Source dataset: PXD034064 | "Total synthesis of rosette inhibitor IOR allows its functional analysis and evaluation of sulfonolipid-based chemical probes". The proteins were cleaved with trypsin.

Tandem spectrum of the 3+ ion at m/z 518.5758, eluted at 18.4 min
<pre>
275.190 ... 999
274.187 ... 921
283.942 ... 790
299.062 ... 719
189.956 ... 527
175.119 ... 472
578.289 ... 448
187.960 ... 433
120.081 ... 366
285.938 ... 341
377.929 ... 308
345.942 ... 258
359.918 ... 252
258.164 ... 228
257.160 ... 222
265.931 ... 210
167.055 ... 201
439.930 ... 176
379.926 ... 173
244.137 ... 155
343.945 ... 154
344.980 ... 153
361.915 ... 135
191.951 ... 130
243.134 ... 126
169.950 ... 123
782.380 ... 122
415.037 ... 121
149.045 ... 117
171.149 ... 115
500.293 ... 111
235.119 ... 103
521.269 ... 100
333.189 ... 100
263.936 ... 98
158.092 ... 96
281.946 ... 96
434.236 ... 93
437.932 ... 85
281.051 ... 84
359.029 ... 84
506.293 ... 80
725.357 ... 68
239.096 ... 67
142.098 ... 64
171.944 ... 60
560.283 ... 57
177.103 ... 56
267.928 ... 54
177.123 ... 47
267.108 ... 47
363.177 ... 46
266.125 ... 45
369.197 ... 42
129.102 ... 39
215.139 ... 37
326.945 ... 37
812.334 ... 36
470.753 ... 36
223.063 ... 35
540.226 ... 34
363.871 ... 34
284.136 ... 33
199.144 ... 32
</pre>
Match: TM(+15.99)HK(+43.01)SQGFGSTASR
Conf.: low
Competing matches: (+43.01)-TM(+15.99)HKSQGFGSTASR, very low
Observed mass: 1552.706 Da
Peak assignments under the best match: 120.08: immonium F; 158.09: y1-NH3; 175.12: y1; 244.14: y2-H2O; 333.19: y3; 434.24: y4; 521.27: y5; 540.23: b4-NH3; 560.28: y6-H2O; 578.29: y6; 725.36: y7; 782.38: y8; 812.33: b7-NH3